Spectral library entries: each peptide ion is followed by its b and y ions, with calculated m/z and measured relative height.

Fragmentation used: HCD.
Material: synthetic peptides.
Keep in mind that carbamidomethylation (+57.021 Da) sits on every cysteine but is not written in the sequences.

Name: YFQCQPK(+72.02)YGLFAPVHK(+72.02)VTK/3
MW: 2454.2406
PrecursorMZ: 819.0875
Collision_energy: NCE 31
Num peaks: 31
147.113 72 y1
248.160 14 y2
311.139 39 b2
342.706 9 y5²⁺
347.229 29 y3
392.240 2 y6²⁺
439.198 48 b3
440.766 64 y7²⁺
476.285 28 y8²⁺
547.345 23 y4
549.819 2 y9²⁺
599.228 1 b4
622.774 9 b9²⁺
634.872 1 y11²⁺
684.404 40 y5
716.403 7 y12²⁺
783.472 11 y6
788.369 4 b12²⁺
816.461 18 y13²⁺
864.988 72 y14²⁺
880.525 100 y7
929.017 5 y15²⁺
951.562 57 y8
954.959 12 b15²⁺
1024.456 5 b7
1098.631 56 y9
1155.075 1 b18²⁺
1187.519 2 b8
1268.736 29 y11
1431.799 11 y12
1575.730 2 b12

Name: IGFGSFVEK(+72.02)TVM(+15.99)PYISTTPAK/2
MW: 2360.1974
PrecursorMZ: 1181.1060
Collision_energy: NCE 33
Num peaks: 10
147.113 40 y1
171.113 20 b2
315.203 100 y3
416.250 34 y4
462.235 14 b5
517.298 22 y5
604.330 60 y6
717.414 24 y7
977.530 92 y9
1324.682 25 y12

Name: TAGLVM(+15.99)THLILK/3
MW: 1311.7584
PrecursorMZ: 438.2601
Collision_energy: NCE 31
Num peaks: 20
147.113 100 y1
173.092 43 b2
187.144 49 y3²⁺
230.114 13 b3
260.197 15 y2
343.198 3 b4
373.281 6 y3
414.208 14 b8²⁺
436.257 1 y7²⁺
470.750 1 b9²⁺
485.791 6 y8²⁺
486.365 2 y4
570.844 8 y10²⁺
589.301 23 b6
606.363 1 y11²⁺
623.424 3 y5
690.349 19 b7
724.472 9 y6
871.507 10 y7
970.575 1 y8

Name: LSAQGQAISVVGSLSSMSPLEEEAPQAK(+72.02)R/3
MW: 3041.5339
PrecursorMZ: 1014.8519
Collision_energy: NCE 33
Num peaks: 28
175.119 32 y1
201.123 10 b2
272.160 5 b3
336.195 5 y5²⁺
375.235 7 y2
400.219 7 b4
446.272 11 y3
457.241 3 b5
574.331 5 y4
585.299 4 b6
656.336 13 b7
670.346 14 y11²⁺
671.383 100 y5
742.421 43 y6
769.420 9 b8
856.452 5 b9
871.463 29 y7
955.521 7 b10
1000.506 37 y8
1054.589 8 b11
1129.548 23 y9
1198.643 5 b13
1242.632 12 y10
1339.685 81 y11
1426.717 35 y12
1557.758 5 y13
1644.790 8 y14
1731.822 8 y15

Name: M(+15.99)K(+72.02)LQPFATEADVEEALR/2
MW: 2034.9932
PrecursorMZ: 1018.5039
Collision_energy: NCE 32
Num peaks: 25
175.119 16 y1
348.159 75 b2
359.240 10 y3
461.243 100 b3
488.283 10 y4
503.257 6 b8²⁺
589.301 33 b4
660.811 1 b11²⁺
686.354 4 b5
716.394 14 y6
724.357 8 y13²⁺
831.421 8 y7
833.423 2 b6
839.387 8 b14²⁺
902.458 9 y8
904.460 8 b7
1031.500 6 y9
1132.548 30 y10
1134.550 2 b9
1203.585 25 y11
1350.654 13 y12
1447.706 94 y13
1548.725 4 b13
1575.765 8 y14
1688.849 15 y15

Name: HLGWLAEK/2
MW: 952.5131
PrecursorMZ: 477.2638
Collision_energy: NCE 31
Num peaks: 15
147.113 87 y1
251.150 100 b2
276.155 36 y2
304.171 4 b5²⁺
308.172 6 b3
339.690 2 b6²⁺
347.193 53 y3
352.192 1 y6²⁺
494.251 23 b4
607.335 32 b5
646.356 4 y5
678.372 33 b6
703.377 86 y6
807.415 18 b7
816.461 36 y7

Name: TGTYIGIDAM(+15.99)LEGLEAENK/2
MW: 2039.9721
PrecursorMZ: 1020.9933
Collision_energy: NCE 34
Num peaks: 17
147.113 53 y1
159.076 25 b2
260.124 100 b3
261.156 52 y2
390.198 20 y3
423.187 39 b4
461.235 67 y4
575.276 33 y10²⁺
590.278 43 y5
593.293 12 b6
703.362 16 y6
760.384 74 y7
889.426 24 y8
1002.510 29 y9
1220.583 16 y11
1335.610 32 y12
1505.715 26 y14

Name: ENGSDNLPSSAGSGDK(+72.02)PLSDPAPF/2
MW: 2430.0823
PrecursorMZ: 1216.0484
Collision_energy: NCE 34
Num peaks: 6
244.093 3 b2
263.139 100 y2
334.176 4 y3
431.229 11 y4
730.300 6 b7
843.425 10 y8

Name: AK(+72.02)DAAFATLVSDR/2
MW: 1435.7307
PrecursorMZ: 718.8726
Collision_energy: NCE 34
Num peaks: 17
175.119 31 y1
272.160 28 b2
290.146 4 y2
377.178 13 y3
387.187 43 b3
458.225 10 b4
476.246 11 y4
529.262 5 b5
589.330 9 y5
676.330 2 b6
690.378 21 y6
761.415 42 y7
908.484 65 y8
961.499 1 b9
979.521 47 y9
1050.558 35 y10
1165.585 100 y11

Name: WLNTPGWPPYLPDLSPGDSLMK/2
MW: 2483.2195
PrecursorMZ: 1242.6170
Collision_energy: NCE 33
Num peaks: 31
147.113 7 y1
278.153 9 y2
300.171 19 b2
391.237 3 y3
414.214 23 b3
478.269 16 y4
515.261 10 b4
580.287 2 y11²⁺
593.296 2 y5
612.314 6 b5
650.318 4 y6
669.336 4 b6
747.371 74 y7
766.887 1 y14²⁺
815.413 46 y15²⁺
834.403 27 y8
855.415 13 b7
947.487 27 y9
952.468 2 b8
985.490 1 y18²⁺
1062.514 4 y10
1159.566 83 y11
1212.584 2 b10
1272.650 16 y12
1325.668 3 b11
1422.720 1 b12
1435.714 8 y13
1532.766 21 y14
1629.819 100 y15
1815.899 2 y16
1969.973 4 y18

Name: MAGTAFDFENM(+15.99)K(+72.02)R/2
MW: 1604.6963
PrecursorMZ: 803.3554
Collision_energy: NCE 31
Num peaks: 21
175.119 37 y1
203.085 100 b2
260.106 32 b3
361.154 24 b4
375.235 21 y2
432.191 34 b5
456.716 3 y6²⁺
514.229 1 y7²⁺
522.270 23 y3
579.260 6 b6
587.763 3 y8²⁺
636.313 46 y4
694.286 8 b7
702.317 3 y11²⁺
765.356 26 y5
912.424 48 y6
1027.451 95 y7
1174.520 85 y8
1245.557 37 y9
1346.604 7 y10
1403.626 11 y11

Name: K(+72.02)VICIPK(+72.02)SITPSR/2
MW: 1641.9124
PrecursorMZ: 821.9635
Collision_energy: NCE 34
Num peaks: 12
175.119 6 y1
262.151 1 y2
300.192 34 b2
359.204 11 y3
413.276 16 b3
460.251 7 y4
479.272 7 y8²⁺
615.829 1 y10²⁺
660.367 6 y6
860.484 3 y7
957.536 100 y8
1070.620 16 y9

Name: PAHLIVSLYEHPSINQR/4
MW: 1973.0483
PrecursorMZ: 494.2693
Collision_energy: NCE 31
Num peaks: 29
169.097 13 b2
175.119 77 y1
210.124 4 b4²⁺
265.656 5 y4²⁺
303.178 6 y2
306.156 35 b3
316.200 6 b6²⁺
357.698 12 y6²⁺
359.716 8 b7²⁺
381.856 6 y9³⁺
416.258 2 b8²⁺
417.220 8 y3
419.240 28 b4
419.551 4 y10³⁺
426.228 11 y7²⁺
482.258 4 b13³⁺
490.749 7 y8²⁺
532.324 31 b5
572.281 21 y9²⁺
617.337 13 y5
628.823 7 y10²⁺
714.389 100 y6
718.425 1 b7
721.873 7 y12²⁺
722.883 9 b13²⁺
851.448 6 y7
900.476 2 b16²⁺
1143.554 4 y9
1256.638 2 y10

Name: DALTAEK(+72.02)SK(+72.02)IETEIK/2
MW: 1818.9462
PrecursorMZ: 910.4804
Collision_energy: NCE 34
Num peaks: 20
147.113 30 y1
187.071 63 b2
260.197 37 y2
300.155 43 b3
389.239 13 y3
401.203 44 b4
472.240 11 b5
490.287 50 y4
601.283 5 b6
601.319 9 b10²⁺
610.343 4 y9²⁺
619.330 64 y5
732.414 47 y6
801.399 4 b7
932.530 36 y7
1019.562 100 y8
1219.678 56 y9
1348.721 63 y10
1419.758 53 y11
1520.805 35 y12